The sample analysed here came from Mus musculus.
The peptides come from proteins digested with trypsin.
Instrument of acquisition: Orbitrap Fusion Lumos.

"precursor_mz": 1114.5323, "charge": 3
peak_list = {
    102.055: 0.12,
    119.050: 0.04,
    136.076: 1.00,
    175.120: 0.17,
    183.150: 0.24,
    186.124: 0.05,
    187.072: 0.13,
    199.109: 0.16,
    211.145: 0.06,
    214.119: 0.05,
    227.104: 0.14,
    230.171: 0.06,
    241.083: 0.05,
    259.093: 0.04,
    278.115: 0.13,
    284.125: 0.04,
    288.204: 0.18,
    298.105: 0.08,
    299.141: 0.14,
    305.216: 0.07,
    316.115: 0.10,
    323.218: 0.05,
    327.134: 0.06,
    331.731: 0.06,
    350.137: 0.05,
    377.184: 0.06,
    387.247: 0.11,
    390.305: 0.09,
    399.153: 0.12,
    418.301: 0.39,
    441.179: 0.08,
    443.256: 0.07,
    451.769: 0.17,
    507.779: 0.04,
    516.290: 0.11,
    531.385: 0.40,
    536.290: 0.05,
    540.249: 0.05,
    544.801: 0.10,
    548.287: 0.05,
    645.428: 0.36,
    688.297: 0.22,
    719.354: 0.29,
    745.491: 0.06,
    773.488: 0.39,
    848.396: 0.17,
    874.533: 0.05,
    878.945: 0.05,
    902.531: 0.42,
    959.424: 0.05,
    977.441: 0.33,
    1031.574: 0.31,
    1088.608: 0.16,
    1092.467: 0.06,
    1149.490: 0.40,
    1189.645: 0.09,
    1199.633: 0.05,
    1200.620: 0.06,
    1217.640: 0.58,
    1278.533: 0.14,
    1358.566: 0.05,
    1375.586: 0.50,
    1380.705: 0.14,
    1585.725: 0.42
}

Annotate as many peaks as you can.
ion	m/z
y(1) +R	175.12
y(2) +L	288.20
y(4) +ME	548.29
y(6) +GN	719.35
y(7) +E	848.40
y(8) +E	977.44
y(9) +D	1092.47
y(10) +G	1149.49
y(11) +E	1278.53
y(12) +P	1375.59
y(12)^2	688.30
y(14) +PI	1585.73
b(1) +(+304.21)-L	418.30
b(2) +L	531.39
b(3) +N	645.43
b(4) +Q	773.49
b(5) +E	902.53
b(6) +E	1031.57
b(8) +GE	1217.64
b(9) +Y	1380.71
y(8)-H2O	959.42
y(12)-NH3	1358.57
b(8)-H2O	1199.63
b(8)-NH3	1200.62
a(1)	390.31
a(4)	745.49
a(5)	874.53
a(8)	1189.65
internal PI-CO	183.15
internal NV-CO	186.12
internal EG	187.07
internal PE-CO	199.11
internal PI	211.15
internal NV	214.12
internal PE	227.10
internal EE-H2O	241.08
internal EE	259.09
internal YN	278.12
internal PEG	284.13
internal EEG-H2O	298.11
internal YY-CO	299.14
internal EEG	316.12
internal YY	327.13
internal GEY	350.14
internal YNV	377.18
internal PEGD	399.15
internal YYN	441.18
internal YYNV	540.25
E immonium	102.06
Y immonium	136.08
cleaved tag	305.22

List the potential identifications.
(+304.21)-LLNQEEGEYYNVPIPEGDEEGNMELR
Probability correct: 99%

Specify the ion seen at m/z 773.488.
m/z 773.488 is labelled b(4), which refers to the first 4 residues (LLNQ), charge 1+.

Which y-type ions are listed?
y1, y2, y4, y6, y7, y8, y9, y10, y11, y12 and y14.

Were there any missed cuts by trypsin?
No, none.